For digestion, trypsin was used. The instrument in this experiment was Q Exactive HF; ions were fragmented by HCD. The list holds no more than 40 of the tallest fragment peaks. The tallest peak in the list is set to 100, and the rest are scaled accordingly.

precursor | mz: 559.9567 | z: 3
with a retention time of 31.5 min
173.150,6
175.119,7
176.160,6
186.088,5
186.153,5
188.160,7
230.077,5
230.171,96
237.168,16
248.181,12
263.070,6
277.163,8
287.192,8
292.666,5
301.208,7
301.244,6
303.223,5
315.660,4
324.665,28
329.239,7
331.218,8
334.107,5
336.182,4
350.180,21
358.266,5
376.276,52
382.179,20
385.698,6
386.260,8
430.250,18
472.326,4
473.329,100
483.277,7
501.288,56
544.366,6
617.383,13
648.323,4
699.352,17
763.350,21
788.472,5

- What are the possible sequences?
  [TMT6plex]-AEAM[Oxidation]DAAANDPK[TMT6plex] (99%)

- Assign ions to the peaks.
  m/z 186.088: internal-AN
m/z 230.077: internal-ND
m/z 230.171: tag ion
m/z 237.168: y2++
m/z 263.070: internal-M[Oxidation]D
m/z 301.208: b1
m/z 334.107: internal-AM[Oxidation]D
m/z 358.266: y1-H2O
m/z 376.276: y1
m/z 430.250: b2
m/z 473.329: y2
m/z 483.277: b3-H2O
m/z 501.288: b3
m/z 648.323: b4
m/z 699.352: b5-CH4SO
m/z 763.350: b5

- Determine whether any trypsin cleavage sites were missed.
  None.